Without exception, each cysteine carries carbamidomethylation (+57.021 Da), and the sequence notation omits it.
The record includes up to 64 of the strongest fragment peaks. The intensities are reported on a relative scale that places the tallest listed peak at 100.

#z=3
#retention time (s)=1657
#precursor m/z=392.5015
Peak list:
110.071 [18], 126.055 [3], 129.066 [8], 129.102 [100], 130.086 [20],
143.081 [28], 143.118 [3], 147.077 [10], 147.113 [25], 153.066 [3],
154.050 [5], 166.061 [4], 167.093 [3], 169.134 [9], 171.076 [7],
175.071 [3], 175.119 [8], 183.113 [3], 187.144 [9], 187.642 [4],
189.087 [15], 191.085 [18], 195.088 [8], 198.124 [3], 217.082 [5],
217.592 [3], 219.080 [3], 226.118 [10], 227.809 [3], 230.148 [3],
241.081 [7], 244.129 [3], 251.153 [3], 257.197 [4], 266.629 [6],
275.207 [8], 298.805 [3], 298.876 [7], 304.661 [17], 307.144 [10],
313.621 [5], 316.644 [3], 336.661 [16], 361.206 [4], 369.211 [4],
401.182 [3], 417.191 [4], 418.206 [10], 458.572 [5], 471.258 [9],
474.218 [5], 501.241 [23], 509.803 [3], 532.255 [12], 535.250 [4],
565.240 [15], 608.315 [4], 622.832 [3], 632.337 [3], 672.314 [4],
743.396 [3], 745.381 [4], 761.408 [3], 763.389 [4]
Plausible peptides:
1. GHSCTTPQCK | 90%
Monoisotopic mass: 1174.4859 Da
Precursor mass error: -2.8 ppm
Share of listed intensity explained: 37%
Bond coverage: 4 of 9
Protein match: Cell division cycle protein 27 homolog (Cdc27, A2A6Q5)
Protein's organism: Mus musculus
Measured neutral mass: 1174.483 Da
Residues the ladder does not order: G1-H2, S3-T6, P7-Q8
Interpreted peaks: 110.071 (imm. H); 129.102 (y1-H2O+); 130.086 (y1-NH3+); 147.113 (y1+); 167.093 (a2+); 195.088 (b2+); 266.629 (y4++); 307.144 (y2+); 313.621 (b6-H2O++); 417.191 (y3-H2O+); 532.255 (y4+)

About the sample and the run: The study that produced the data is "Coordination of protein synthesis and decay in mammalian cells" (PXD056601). The sample was obtained from Mus musculus. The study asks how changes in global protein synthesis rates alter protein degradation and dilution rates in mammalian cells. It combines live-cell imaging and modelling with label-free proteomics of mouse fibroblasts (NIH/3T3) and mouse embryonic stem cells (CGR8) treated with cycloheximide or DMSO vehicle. Proteolysis: trypsin. Spectra were acquired by HCD fragmentation; the instrument was Orbitrap Exploris 480.